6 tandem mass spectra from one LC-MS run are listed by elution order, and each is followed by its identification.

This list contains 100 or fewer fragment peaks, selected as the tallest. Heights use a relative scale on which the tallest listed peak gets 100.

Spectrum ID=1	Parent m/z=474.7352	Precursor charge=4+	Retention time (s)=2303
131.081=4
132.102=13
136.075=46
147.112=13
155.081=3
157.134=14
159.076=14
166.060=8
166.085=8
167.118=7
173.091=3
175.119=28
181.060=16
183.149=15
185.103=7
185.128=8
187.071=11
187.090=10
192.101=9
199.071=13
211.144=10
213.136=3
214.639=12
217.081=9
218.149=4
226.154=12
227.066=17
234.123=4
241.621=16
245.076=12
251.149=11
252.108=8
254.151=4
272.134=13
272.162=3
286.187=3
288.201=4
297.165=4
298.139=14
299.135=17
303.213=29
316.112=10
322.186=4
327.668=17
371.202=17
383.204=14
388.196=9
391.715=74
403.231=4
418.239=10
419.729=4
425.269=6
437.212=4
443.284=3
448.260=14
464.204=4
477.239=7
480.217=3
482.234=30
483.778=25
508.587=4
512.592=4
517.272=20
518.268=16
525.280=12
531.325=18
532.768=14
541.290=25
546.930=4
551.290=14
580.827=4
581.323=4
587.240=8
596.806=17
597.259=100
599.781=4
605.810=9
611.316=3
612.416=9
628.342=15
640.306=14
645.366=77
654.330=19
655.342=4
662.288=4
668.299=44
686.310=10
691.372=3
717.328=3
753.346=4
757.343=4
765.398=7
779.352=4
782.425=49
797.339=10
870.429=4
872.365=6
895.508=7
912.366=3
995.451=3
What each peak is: 147.11 -> y(1); 157.13 -> int AL-CO; 159.08 -> int DA-CO; 185.13 -> int AL; 187.07 -> int DA; 217.08 -> a(2); 227.07 -> b(2)-H2O; 241.62 -> b(4)-H2O++; 245.08 -> b(2); 251.15 -> int LH; 252.11 -> int HN; 272.13 -> int RD; 286.19 -> y(2)-NH3; 299.14 -> b(5)-H2O++; 303.21 -> y(2); 316.11 -> int DAE; 322.19 -> int ALH; 371.20 -> int DVR; 383.20 -> y(6)-NH3++; 391.72 -> y(6)++; 418.24 -> y(3); 437.21 -> int DALH; 448.26 -> y(7)++; 480.22 -> int HNLD; 482.23 -> b(4)-H2O; 483.78 -> y(8)++; 518.27 -> y(13)+++; 531.33 -> y(4); 541.29 -> y(9)++; 551.29 -> y(14)+++; 596.81 -> y(10)-H2O++; 597.26 -> b(5)-H2O; 605.81 -> y(10)++; 628.34 -> y(5)-NH3; 645.37 -> y(5); 668.30 -> b(6)-H2O; 686.31 -> b(6); 765.40 -> y(6)-NH3; 782.43 -> y(6); 797.34 -> b(7)-H2O; 895.51 -> y(7); 912.37 -> b(8)-H2O
Candidate: EDVRDAEDALHNLDRK
Probability correct: 0.99
Could also be: none found
PTMs: none
Intensity explained: 63%

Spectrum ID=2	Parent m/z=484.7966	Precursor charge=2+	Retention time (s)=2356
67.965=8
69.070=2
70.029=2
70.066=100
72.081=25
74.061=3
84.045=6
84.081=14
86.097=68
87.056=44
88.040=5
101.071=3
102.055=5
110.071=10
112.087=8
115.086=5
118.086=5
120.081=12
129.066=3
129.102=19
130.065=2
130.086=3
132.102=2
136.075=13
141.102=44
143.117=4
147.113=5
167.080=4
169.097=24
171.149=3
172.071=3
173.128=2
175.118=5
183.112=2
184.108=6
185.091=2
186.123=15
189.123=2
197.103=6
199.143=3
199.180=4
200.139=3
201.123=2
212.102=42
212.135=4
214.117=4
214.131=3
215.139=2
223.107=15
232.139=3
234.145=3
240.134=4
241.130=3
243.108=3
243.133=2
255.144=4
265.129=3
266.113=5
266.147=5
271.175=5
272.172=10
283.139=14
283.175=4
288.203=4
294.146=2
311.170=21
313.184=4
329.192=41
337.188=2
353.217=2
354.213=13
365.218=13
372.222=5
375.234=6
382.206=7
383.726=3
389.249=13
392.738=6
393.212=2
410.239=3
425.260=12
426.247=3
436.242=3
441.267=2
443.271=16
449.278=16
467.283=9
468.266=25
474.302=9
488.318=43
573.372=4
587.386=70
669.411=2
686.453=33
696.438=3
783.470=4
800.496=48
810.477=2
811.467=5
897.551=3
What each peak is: 70.07 -> imm(P); 72.08 -> imm(V); 74.06 -> imm(T); 86.10 -> imm(L/I); 87.06 -> imm(N); 112.09 -> imm(R-NH3); 132.10 -> y(1); 141.10 -> a(2); 169.10 -> b(2); 171.15 -> int VV-CO; 173.13 -> int VT-CO; 183.11 -> int VT-H2O; 184.11 -> int PN-CO; 186.12 -> int NV-CO; 199.14 -> int VV; 201.12 -> int VT; 212.10 -> int PN; 214.12 -> int NV; 255.14 -> a(3); 265.13 -> b(3)-H2O; 266.11 -> b(3)-NH3; 271.18 -> y(2)-NH3; 283.14 -> b(3); 288.20 -> y(2); 311.17 -> int PNV; 313.18 -> int NVV; 354.21 -> a(4); 372.22 -> y(3)-NH3; 382.21 -> b(4); 389.25 -> y(3); 410.24 -> int PNVV; 449.28 -> y(8)++; 488.32 -> y(4); 587.39 -> y(5); 686.45 -> y(6); 783.47 -> y(7)-NH3; 800.50 -> y(7); 897.55 -> y(8)
Candidate: APNVVVTRL
Probability correct: 0.99
Could also be: none found
PTMs: none
Intensity explained: 65%

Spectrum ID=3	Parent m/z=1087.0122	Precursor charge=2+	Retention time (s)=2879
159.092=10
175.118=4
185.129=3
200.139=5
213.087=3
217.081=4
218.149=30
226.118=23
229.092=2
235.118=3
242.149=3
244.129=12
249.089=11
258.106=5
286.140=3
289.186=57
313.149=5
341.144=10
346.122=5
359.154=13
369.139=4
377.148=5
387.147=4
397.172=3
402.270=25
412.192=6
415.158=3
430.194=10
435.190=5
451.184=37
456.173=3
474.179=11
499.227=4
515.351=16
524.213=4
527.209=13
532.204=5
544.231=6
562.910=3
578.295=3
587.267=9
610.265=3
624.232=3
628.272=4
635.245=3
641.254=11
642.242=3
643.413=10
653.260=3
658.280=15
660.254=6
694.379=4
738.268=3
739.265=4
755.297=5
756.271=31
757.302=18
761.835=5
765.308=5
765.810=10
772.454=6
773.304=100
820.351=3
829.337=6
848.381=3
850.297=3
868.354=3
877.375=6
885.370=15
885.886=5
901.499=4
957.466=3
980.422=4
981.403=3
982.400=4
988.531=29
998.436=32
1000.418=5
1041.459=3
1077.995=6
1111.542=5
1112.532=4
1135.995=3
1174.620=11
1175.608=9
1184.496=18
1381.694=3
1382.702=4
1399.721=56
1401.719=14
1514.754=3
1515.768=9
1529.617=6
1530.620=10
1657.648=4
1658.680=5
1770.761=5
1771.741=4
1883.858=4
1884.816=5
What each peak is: 159.09 -> imm(W); 185.13 -> int IA; 200.14 -> y(2)-H2O; 213.09 -> int DP; 217.08 -> int SE; 218.15 -> y(2); 226.12 -> b(2)-H2O; 229.09 -> int NN; 242.15 -> int QL; 244.13 -> b(2); 258.11 -> int EQ; 289.19 -> y(3); 341.14 -> b(3)-H2O; 346.12 -> int SEE; 359.15 -> b(3); 402.27 -> y(4); 415.16 -> int DANN; 430.19 -> b(4); 474.18 -> int SEEQ; 499.23 -> int PQWS; 515.35 -> y(5); 527.21 -> b(5)-NH3; 532.20 -> int WSEE; 544.23 -> b(5); 628.27 -> int PQWSE; 641.25 -> b(6)-NH3; 643.41 -> y(6); 658.28 -> b(6); 755.30 -> b(7)-H2O; 756.27 -> b(7)-NH3; 765.31 -> b(13)++; 765.81 -> b(13)++ isotope; 772.45 -> y(7); 773.30 -> b(7); 829.34 -> b(14)++; 877.38 -> b(15)-NH3++; 885.89 -> b(15)++; 901.50 -> y(8); 980.42 -> b(9)-H2O; 981.40 -> b(9)-NH3; 982.40 -> b(9)-NH3 isotope; 988.53 -> y(9); 1078.00 -> parent-NH3++; 1174.62 -> y(10); 1184.50 -> b(10); 1381.69 -> y(12)-H2O; 1382.70 -> y(12)-NH3; 1399.72 -> y(12); 1514.75 -> y(13); 1515.77 -> y(13) isotope; 1529.62 -> b(13); 1530.62 -> b(13) isotope; 1657.65 -> b(14); 1770.76 -> b(15); 1883.86 -> b(16)
Candidate: KDDANNDPQWSEEQLIAAK selected as M+1
Probability correct: 0.90
Could also be: none found
PTMs: none
Intensity explained: 70%

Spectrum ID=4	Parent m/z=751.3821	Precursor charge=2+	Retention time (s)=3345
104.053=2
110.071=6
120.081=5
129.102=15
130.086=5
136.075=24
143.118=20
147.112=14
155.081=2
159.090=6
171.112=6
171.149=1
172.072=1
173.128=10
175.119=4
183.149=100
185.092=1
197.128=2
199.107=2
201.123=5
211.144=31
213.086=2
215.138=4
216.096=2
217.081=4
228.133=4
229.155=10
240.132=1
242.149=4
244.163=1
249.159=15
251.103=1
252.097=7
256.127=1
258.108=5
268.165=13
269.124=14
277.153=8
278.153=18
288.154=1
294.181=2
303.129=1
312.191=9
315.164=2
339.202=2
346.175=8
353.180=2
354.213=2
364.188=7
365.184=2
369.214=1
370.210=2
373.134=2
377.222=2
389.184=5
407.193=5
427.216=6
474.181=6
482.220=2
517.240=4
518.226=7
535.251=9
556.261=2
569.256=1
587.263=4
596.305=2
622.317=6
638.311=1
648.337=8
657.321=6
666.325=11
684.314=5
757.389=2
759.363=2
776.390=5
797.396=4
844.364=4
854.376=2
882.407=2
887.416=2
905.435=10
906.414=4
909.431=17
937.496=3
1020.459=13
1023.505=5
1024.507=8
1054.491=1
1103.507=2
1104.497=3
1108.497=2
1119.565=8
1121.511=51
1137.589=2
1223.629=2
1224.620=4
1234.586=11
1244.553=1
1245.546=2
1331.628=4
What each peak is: 104.05 -> imm(M); 129.10 -> y(1)-H2O; 130.09 -> y(1)-NH3; 143.12 -> a(2); 147.11 -> y(1); 171.11 -> b(2); 268.17 -> b(3); 278.15 -> y(2); 294.18 -> int PIT-H2O; 312.19 -> int PIT; 373.13 -> int DEQ; 389.18 -> y(3)-H2O; 407.19 -> y(3); 427.22 -> int PITD; 474.18 -> int TDEQ; 517.24 -> y(4)-H2O; 518.23 -> y(4)-NH3; 535.25 -> y(4); 556.26 -> int PITDE; 648.34 -> y(5); 657.32 -> y(11)-H2O++; 666.33 -> y(11)++; 684.31 -> int PITDEQ; 759.36 -> y(6)-NH3; 776.39 -> y(6); 887.42 -> y(7)-H2O; 905.44 -> y(7); 1020.46 -> y(8); 1103.51 -> y(9)-H2O; 1104.50 -> y(9)-NH3; 1121.51 -> y(9); 1224.62 -> b(11); 1234.59 -> y(10); 1331.63 -> y(11)
Candidate: GLPITDEQIQEMK
Probability correct: 0.99
Could also be: none found
PTMs: none
Intensity explained: 42%

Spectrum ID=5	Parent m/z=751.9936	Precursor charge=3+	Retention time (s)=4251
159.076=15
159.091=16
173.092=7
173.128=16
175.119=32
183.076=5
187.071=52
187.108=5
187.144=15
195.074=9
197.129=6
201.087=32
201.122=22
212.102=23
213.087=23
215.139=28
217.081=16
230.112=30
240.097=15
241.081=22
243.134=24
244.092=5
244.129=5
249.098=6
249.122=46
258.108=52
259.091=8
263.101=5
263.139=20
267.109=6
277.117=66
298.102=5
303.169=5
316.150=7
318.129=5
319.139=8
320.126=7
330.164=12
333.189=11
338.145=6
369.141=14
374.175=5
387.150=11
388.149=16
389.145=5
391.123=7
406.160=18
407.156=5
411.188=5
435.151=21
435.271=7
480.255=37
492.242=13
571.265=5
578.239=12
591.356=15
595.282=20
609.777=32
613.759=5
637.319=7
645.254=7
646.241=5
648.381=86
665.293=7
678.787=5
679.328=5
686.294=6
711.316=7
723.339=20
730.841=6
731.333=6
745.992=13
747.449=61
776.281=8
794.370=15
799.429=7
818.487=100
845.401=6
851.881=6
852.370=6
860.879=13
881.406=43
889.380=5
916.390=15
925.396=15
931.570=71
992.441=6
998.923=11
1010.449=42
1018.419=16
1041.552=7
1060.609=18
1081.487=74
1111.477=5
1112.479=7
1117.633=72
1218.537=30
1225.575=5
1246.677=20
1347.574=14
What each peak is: 175.12 -> y(1); 230.11 -> a(2); 240.10 -> b(2)-H2O; 241.08 -> b(2)-NH3; 258.11 -> b(2); 333.19 -> y(3); 338.15 -> int EHA; 374.18 -> int EML; 388.15 -> b(3)-NH3; 406.16 -> int EFE; 480.26 -> y(4); 578.24 -> b(9)-H2O++; 595.28 -> y(5); 609.78 -> y(11)++; 613.76 -> b(10)-H2O++; 645.25 -> b(5)-H2O; 646.24 -> b(5)-NH3; 665.29 -> y(12)-H2O++; 723.34 -> y(6); 730.84 -> y(13)++; 745.99 -> parent-H2O+++; 776.28 -> b(6)-H2O; 794.37 -> y(7); 851.88 -> y(15)-H2O++; 852.37 -> y(15)-NH3++; 860.88 -> y(15)++; 881.41 -> y(8); 889.38 -> b(7)-H2O; 916.39 -> y(16)-H2O++; 925.40 -> y(16)++; 992.44 -> y(9)-H2O; 998.92 -> y(17)++; 1010.45 -> y(9); 1018.42 -> b(8)-H2O; 1081.49 -> y(10); 1218.54 -> y(11); 1347.57 -> y(12)
Candidate: QEFEEMLEHAESAQDFASR
Probability correct: 0.99
Could also be: none found
PTMs: none
Intensity explained: 38%

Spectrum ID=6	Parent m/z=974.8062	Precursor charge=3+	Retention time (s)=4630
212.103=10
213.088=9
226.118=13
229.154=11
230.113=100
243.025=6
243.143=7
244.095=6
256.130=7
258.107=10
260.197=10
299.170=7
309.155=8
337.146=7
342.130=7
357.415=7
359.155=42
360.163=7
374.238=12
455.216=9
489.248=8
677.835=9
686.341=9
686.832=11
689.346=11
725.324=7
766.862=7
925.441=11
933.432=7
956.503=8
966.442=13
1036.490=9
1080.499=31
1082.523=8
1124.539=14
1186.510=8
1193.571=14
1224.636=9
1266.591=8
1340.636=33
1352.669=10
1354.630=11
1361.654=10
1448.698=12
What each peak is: 212.10 -> b(2)-H2O; 213.09 -> b(2)-NH3; 230.11 -> b(2); 243.14 -> y(4)-H2O++; 258.11 -> int QE; 260.20 -> y(2); 299.17 -> int VAQ; 342.13 -> b(3)-NH3; 359.16 -> b(3); 374.24 -> y(3); 677.84 -> b(12)++; 689.35 -> y(6); 966.44 -> y(8); 1080.50 -> y(9); 1193.57 -> y(10); 1266.59 -> b(11)-NH3; 1340.64 -> y(11); 1354.63 -> b(12)
Candidate: TQEPTQQHFSVAQVFLNNYDAENKL selected as M+1
Probability correct: 0.90
Could also be: none found
PTMs: none
Intensity explained: 60%

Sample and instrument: The sample under study is from Homo sapiens. Peptide fragmentation: HCD.